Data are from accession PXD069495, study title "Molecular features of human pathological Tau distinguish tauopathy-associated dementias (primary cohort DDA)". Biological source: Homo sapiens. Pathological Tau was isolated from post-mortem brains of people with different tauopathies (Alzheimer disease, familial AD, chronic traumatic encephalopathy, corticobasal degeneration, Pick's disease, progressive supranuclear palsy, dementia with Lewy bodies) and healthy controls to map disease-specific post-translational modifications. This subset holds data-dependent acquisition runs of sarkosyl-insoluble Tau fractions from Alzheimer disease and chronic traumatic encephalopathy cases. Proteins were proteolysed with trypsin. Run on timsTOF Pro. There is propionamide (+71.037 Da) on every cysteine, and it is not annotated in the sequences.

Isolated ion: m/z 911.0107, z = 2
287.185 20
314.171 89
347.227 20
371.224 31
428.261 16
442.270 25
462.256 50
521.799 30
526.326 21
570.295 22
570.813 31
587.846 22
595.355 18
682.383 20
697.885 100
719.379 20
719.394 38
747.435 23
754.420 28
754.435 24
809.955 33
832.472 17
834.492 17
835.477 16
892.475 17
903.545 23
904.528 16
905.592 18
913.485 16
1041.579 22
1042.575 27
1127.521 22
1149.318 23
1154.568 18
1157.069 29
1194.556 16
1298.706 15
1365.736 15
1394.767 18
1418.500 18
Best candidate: LAELPASVHALTGVDLSK
Chance of being right: 0.85
Error: +1.4 ppm; Explained intensity: 41%; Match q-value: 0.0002; Protein match: Flotillin-2 (FLOT2, Q14254); Protein positions: 399-416
Explained peaks:
347.23  y3
462.26  y4
719.39  y7
832.47  y8
1394.77  y14
697.89  y14(2+)
754.44  y15(2+)
314.17  b3
595.36  b6
682.38  b7
809.96  y16-H2O(2+)